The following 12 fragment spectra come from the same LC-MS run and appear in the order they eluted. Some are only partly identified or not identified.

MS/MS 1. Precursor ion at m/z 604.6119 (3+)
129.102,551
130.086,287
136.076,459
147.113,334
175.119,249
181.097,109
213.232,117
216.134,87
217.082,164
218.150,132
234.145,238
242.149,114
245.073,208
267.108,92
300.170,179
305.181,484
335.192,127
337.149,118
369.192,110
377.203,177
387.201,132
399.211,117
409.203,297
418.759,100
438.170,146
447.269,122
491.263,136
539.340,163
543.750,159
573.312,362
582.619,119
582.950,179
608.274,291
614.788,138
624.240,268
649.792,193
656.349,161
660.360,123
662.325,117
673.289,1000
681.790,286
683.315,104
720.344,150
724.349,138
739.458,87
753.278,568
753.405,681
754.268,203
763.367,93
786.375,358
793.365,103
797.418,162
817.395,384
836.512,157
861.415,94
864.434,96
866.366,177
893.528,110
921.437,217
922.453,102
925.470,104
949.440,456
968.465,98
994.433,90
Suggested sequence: HGQDGEELQPM[Oxidation]GGGQRV picked at isotope +1 (prob. 90%)
Stretches of unproven order: H1-D4, G5-E6, G12-V17
Fragment matches: y8-CH4SO++ at 377.203, y8++ at 409.203, b4 at 438.170, y6 at 573.312, b6 at 624.240, y7-CH4SO at 656.349, y7 at 720.344, b7 at 753.278, y8-CH4SO at 753.405, y8 at 817.395, b8 at 866.366, b9 at 994.433

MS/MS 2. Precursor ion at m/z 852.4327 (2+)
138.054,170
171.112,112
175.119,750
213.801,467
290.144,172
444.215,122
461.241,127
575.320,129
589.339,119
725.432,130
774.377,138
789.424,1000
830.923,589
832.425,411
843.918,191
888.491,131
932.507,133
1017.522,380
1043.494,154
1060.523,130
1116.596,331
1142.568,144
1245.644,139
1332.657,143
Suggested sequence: no peptide assigned

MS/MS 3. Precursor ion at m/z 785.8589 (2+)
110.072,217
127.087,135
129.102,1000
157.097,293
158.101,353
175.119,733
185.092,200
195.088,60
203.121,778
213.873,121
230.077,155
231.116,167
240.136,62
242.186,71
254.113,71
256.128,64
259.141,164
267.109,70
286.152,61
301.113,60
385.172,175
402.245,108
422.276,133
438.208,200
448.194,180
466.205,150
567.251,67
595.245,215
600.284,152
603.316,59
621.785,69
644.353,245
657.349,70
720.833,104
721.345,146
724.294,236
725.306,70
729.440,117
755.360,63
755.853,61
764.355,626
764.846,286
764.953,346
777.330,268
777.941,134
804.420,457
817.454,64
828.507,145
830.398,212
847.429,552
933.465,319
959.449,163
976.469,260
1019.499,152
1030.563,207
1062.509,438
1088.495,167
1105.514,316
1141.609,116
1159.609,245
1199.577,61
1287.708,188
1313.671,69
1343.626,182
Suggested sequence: SPSGHEEPC[Carbamidomethyl]MLK[Carbamyl]R (prob. 85%)
Stretches of unproven order: S1-P2, S3-G4, P8-K12
Fragment matches: H immonium at 110.072, a2 at 157.097, y1 at 175.119, b2 at 185.092, b3-H2O at 254.113, a5 at 438.208, b5-H2O at 448.194, b5 at 466.205, a6 at 567.251, b6 at 595.245, y9++ at 621.785, b7 at 724.294, y6-NH3 at 830.398, y6 at 847.429, y7-NH3 at 959.449, y7 at 976.469, y8-NH3 at 1088.495, y8 at 1105.514

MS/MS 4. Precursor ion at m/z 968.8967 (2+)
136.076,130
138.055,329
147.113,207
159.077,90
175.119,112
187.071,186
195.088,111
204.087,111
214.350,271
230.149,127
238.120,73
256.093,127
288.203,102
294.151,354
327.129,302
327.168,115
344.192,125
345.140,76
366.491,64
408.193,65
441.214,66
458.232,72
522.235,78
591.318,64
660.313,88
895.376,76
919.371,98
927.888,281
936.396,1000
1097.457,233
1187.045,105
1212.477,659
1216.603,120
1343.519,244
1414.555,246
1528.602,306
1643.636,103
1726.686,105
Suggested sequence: FGEDAERYEDMANNM[Oxidation]K picked at isotope +1 (prob. 90%)
Stretches of unproven order: F1-E9
Fragment matches: Y immonium at 136.076, y1 at 147.113, y2-CH4SO at 230.149, y2 at 294.151, y3-CH4SO at 344.192, y3 at 408.193, y4 at 522.235, y6-CH4SO at 660.313, parent-CH4SO++ at 936.396, b9 at 1097.457, b10 at 1212.477, b11 at 1343.519, b12 at 1414.555, b13 at 1528.602

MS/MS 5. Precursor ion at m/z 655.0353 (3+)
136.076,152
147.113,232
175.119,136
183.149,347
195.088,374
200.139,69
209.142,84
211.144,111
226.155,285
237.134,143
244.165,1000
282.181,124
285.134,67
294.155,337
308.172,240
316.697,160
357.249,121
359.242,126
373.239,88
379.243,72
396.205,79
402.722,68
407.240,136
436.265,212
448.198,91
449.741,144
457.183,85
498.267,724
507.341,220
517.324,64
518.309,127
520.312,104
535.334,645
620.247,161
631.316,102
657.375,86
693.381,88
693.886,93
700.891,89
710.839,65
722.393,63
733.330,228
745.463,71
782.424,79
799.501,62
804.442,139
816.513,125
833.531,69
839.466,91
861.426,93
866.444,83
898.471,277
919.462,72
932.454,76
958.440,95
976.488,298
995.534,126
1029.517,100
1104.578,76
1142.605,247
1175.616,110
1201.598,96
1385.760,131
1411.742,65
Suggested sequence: KLGHVPIAK[Carbamyl]GDFHYLPK (prob. 80%)
Fragment matches: Y immonium at 136.076, y1 at 147.113, y2-H2O at 226.155, y2 at 244.165, b3-NH3 at 282.181, GHV internal at 294.155, LGH internal at 308.172, b6++ at 316.697, y3 at 357.249, b7++ at 373.239, y6++ at 402.722, LGHV internal at 407.240, b4 at 436.265, FHY internal at 448.198, GDFH internal at 457.183, a5 at 507.341, b5-H2O at 517.324, b5-NH3 at 518.309, y4 at 520.312, b5 at 535.334, y5 at 657.375, b13++ at 722.393, b7 at 745.463, y6 at 804.442, b8 at 816.513, y7 at 919.462, y8 at 976.488, y10-NH3 at 1201.598, y12-NH3 at 1411.742

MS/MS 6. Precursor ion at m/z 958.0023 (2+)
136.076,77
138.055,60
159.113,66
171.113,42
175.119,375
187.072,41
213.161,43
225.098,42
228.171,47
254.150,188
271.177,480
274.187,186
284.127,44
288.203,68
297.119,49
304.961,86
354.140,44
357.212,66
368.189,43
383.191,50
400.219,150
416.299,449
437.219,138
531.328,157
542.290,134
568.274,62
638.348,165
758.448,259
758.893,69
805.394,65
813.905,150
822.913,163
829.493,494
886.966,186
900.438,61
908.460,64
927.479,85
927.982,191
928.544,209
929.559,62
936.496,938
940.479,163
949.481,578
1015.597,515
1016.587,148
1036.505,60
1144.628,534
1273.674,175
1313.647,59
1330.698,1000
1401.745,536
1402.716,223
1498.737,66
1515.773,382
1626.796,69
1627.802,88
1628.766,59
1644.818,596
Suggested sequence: VK[Carbamyl]ENAGEESVANLDKLR (prob. 70%); alternatively [Carbamyl]-VKENAGEESVANLDKLR (prob. 20%)
Fragment matches (first sequence): VA internal at 171.113, y1 at 175.119, GE internal at 187.072, b2-NH3 at 254.150, b2 at 271.177, y2 at 288.203, LDK internal at 357.212, b3-NH3 at 383.191, b3 at 400.219, y3 at 416.299, y4 at 531.328, b5-NH3 at 568.274, y6 at 758.448, b15-H2O++ at 805.394, y15-H2O++ at 813.905, y15++ at 822.913, y7 at 829.493, y16++ at 908.460, y8 at 928.544, parent-NH3++ at 949.481, y9 at 1015.597, y10 at 1144.628, y11 at 1273.674, y12-NH3 at 1313.647, y12 at 1330.698, y13 at 1401.745, y14-NH3 at 1498.737, y14 at 1515.773, y15-H2O at 1626.796, b15 at 1627.802, y15 at 1644.818

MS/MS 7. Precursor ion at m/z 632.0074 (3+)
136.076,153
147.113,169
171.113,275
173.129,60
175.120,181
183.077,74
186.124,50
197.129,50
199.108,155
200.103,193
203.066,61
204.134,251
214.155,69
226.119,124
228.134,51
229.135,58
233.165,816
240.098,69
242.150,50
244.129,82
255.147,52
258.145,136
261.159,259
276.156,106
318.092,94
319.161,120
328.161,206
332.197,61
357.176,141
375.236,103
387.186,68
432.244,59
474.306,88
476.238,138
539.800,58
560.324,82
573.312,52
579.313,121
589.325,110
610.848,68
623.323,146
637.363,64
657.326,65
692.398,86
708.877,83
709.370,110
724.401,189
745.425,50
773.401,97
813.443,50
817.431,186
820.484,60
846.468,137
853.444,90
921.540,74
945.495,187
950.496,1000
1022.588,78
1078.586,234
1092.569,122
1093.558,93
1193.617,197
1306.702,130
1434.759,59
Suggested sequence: unassigned

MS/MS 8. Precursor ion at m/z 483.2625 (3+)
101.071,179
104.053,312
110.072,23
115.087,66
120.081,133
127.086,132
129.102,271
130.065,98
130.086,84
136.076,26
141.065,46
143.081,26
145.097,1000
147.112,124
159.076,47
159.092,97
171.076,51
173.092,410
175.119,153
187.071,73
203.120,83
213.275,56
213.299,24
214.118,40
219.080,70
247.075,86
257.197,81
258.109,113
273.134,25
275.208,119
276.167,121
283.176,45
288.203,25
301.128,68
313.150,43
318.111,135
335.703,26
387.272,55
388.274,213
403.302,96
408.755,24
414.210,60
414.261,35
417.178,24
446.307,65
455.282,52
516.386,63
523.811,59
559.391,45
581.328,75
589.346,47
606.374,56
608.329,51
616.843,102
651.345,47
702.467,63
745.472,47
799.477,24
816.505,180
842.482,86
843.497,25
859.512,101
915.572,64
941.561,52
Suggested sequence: none found

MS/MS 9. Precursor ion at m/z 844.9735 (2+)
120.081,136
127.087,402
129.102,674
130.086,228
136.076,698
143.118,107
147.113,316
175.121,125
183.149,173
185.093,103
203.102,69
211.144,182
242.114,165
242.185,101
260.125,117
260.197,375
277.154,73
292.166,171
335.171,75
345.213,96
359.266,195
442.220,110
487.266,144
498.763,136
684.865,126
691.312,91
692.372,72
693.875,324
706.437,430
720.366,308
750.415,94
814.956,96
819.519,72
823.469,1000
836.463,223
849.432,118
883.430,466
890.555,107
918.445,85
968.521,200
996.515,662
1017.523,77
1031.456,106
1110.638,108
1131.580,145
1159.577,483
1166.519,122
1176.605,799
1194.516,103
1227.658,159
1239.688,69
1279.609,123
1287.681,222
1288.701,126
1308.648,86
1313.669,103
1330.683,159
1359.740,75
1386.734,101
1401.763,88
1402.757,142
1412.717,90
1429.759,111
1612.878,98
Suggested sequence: RESYAIYIYK[Carbamyl]VLK (prob. 90%)
Stretches of unproven order: R1-I6
Fragment matches: y1-H2O at 129.102, y1-NH3 at 130.086, Y immonium at 136.076, y1 at 147.113, y2-H2O at 242.185, y2 at 260.197, y3 at 359.266, b7++ at 442.220, b8++ at 498.763, a6 at 692.372, b6 at 720.366, parent-NH3++ at 836.463, b7 at 883.430, a8 at 968.521, b8 at 996.515, a9 at 1131.580, b9 at 1159.577, b10 at 1330.683, b11-NH3 at 1412.717, b11 at 1429.759

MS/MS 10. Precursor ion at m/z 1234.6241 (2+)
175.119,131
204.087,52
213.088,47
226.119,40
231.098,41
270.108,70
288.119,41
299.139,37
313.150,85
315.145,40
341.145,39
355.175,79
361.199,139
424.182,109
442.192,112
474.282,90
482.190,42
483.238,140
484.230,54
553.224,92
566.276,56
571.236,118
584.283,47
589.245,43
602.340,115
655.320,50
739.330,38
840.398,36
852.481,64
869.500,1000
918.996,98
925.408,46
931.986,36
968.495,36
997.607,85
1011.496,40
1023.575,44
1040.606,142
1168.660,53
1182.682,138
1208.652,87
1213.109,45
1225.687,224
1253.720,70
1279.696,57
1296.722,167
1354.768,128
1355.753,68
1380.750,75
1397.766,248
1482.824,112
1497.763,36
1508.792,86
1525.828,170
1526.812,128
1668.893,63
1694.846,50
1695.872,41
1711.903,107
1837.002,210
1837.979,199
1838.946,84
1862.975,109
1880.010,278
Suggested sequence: ESAATEPAWQTAGQK[Carbamyl]PGLQIWR (prob. 90%)
Stretches of unproven order: E1-A3, A4-E6, P7-A8, P16-L18
Fragment matches: y1 at 175.119, TE-H2O internal at 213.088, TE internal at 231.098, b3-H2O at 270.108, b3 at 288.119, WQ internal at 315.145, b4-H2O at 341.145, PAW internal at 355.175, y2 at 361.199, b5-H2O at 442.192, y3 at 474.282, PAWQ internal at 483.238, b6-H2O at 571.236, PAWQT internal at 584.283, b6 at 589.245, y4 at 602.340, PAWQTA internal at 655.320, b8-H2O at 739.330, y7-NH3 at 852.481, y7 at 869.500, b9-H2O at 925.408, y16-NH3++ at 931.986, y8-NH3 at 1023.575, y8 at 1040.606, y9 at 1168.660, y10-NH3 at 1208.652, y10 at 1225.687, y11-NH3 at 1279.696, y11 at 1296.722, y12-NH3 at 1380.750, y12 at 1397.766, y13-NH3 at 1508.792, y13 at 1525.828, y14 at 1711.903, y16-NH3 at 1862.975, y16 at 1880.010

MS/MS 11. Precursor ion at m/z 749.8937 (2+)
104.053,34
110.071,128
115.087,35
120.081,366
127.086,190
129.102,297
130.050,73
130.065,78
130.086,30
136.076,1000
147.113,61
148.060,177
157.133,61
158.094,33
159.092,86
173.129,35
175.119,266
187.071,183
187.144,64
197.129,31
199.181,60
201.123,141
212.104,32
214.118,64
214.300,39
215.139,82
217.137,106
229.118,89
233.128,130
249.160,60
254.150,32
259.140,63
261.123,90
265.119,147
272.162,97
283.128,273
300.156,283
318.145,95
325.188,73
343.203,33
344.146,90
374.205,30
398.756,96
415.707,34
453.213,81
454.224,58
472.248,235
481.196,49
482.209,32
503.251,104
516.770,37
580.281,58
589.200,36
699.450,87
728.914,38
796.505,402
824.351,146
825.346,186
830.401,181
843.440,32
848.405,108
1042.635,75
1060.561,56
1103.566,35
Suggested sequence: K[Carbamyl]SPYLESLAAIYT (prob. 40%)
Fragment matches: Y immonium at 136.076, SLA-H2O internal at 254.150, b2 at 259.140, y2-H2O at 265.119, SLA internal at 272.162, y2 at 283.128, PYL internal at 374.205, b7-H2O++ at 415.707, b8-H2O++ at 472.248, PYLE internal at 503.251, b9++ at 516.770, b7-H2O at 830.401, b7 at 848.405, b10 at 1103.566

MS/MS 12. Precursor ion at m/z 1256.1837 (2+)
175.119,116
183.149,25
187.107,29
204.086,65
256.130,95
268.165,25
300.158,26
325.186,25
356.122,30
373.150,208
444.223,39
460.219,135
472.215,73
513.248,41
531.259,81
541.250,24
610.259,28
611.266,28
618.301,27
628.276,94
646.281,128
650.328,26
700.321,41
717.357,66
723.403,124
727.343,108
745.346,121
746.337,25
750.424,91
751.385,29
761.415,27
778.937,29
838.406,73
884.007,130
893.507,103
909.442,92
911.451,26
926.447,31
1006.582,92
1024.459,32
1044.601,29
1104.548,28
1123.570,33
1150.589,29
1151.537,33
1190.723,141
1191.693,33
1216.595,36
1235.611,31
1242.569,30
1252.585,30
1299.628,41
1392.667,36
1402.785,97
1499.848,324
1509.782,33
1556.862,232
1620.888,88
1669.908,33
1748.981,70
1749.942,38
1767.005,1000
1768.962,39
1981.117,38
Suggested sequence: SSVWADVPLGPPDAILGITEAFKK (prob. 99%)
Termini: one end was not made by the enzyme; Stretches of unproven order: S1-W4, P8-L9, P12-D13, G17-I18, T19-K24
Fragment matches: SV internal at 187.107, b3-H2O at 256.130, PLG internal at 268.165, WAD internal at 373.150, SVWA internal at 444.223, b4 at 460.219, VWAD internal at 472.215, b5-H2O at 513.248, b5 at 531.259, b6-H2O at 628.276, b6 at 646.281, a7 at 717.357, y6 at 723.403, b7-H2O at 727.343, b7 at 745.346, y14++ at 750.424, y15++ at 778.937, y17++ at 884.007, y8 at 893.507, y9 at 1006.582, y11 at 1190.723, b14 at 1392.667, y13 at 1402.785, y14 at 1499.848, y15 at 1556.862, y17-H2O at 1748.981, y17 at 1767.005, y19 at 1981.117

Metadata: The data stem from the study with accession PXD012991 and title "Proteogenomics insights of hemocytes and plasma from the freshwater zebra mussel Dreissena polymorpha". Organism(s): Dreissena polymorpha. The protein sample was treated with trypsin for digestion. For these measurements the instrument was Q Exactive.